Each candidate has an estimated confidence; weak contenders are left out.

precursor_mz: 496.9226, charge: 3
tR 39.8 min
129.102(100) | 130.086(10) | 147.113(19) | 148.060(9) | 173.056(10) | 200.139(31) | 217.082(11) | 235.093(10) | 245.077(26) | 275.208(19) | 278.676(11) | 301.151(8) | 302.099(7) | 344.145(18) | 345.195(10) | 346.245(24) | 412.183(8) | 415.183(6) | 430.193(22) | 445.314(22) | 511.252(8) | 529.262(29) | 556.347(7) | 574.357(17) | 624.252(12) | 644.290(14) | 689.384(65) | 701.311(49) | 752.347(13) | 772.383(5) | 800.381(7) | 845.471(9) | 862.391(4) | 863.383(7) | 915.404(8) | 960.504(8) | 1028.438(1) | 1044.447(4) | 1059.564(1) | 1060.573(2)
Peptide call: KGDEVDGVDEVAKK
Certainty: confident, 99%
Modifications: none; Precursor mass error: -0.5 ppm; Explained intensity: 91%; Cleavages seen: 11 of 13; From protein: Poly [ADP-ribose] polymerase 1 (PARP1, P09874); Residues: 209-222; Neutral mass: 1487.746 Da; Stretches of unproven order: K1-D3
Interpreted peaks: y1-H2O (129.102), y1-NH3 (130.086), y1 (147.113), int GD (173.056), int AK (200.139), int DE-CO (217.082), int DE (245.077), y2 (275.208), y5-H2O²⁺ (278.676), b3 (301.151), int GDE (302.099), int DEV (344.145), y6²⁺ (345.195), y3 (346.245), b4-H2O (412.183), int DEVA (415.183), b4 (430.193), y4 (445.314), b5-H2O (511.252), b5 (529.262), y5-H2O (556.347), y5 (574.357), b6 (644.290), y6 (689.384), b7 (701.311), a8 (772.383), b8 (800.381), y8 (845.471), b9 (915.404), y9 (960.504), b10 (1044.447), y10 (1059.564)

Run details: The sample is from Homo sapiens. Sample details: strain: MDA-MB-231; material: cell lysate; extract: RNA pull-down with biotinylated antisense probe, on-bead tryptic digest. The sample was digested using trypsin. Instrument: Orbitrap Exploris 480 (fragmentation by HCD).